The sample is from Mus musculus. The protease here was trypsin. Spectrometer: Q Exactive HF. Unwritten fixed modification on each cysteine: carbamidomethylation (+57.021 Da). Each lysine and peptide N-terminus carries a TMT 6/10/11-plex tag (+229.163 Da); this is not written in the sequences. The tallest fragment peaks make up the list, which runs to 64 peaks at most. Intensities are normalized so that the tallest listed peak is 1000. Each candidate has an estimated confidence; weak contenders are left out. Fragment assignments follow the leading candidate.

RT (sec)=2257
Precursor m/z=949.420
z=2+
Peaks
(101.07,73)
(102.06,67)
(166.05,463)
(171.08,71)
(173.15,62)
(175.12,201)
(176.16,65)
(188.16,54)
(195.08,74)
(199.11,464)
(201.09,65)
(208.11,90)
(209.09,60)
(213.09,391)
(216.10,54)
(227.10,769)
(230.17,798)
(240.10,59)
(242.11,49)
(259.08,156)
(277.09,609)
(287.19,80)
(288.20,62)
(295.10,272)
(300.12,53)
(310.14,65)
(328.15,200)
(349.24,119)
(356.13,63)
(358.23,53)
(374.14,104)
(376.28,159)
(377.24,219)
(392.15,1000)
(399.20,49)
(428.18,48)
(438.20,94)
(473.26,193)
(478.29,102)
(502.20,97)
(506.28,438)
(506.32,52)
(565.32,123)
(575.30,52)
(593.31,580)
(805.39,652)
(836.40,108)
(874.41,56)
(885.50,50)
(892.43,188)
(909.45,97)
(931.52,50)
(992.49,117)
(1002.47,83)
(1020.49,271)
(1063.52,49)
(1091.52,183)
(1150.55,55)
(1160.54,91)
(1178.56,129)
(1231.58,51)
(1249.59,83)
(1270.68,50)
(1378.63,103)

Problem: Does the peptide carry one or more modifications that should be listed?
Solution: Yes, it has oxidation on M15.

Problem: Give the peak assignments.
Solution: 392.15 = y_3 | 230.17 = cleaved tag | 227.10 = internal-PE | 805.39 = b_5 | 277.09 = y_2-H2O | 593.31 = b_3 | 199.11 = internal-PE-CO | 166.05 = y_1 | 506.28 = b_2 | 213.09 = internal-PD | 295.10 = y_2 | 1020.49 = b_7 | 377.24 = b_1 | 328.15 = y_3-CH4SO | 892.43 = b_6 | 1091.52 = b_8 | 1178.56 = b_9 | 565.32 = a_3 | 349.24 = a_1 | 992.49 = a_7 | 374.14 = y_3-H2O | 1378.63 = b_11 | 478.29 = a_2 | 502.20 = y_4-H2O | 1160.54 = b_9-H2O | 1249.59 = b_10 | 1002.47 = b_7-H2O | 101.07 = imm. Q | 102.06 = imm. E | 201.09 = internal-AE | 209.09 = internal-PE-H2O | 874.41 = b_6-H2O | 1150.55 = a_9 | 216.10 = internal-SQ | 300.12 = internal-SPD | 575.30 = b_3-H2O | 1231.58 = b_10-H2O | 1063.52 = a_8 | 428.18 = internal-PDSQ

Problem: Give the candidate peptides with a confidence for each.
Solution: FESPDSQASAEQPEM[Oxidation]
Probability: 0.99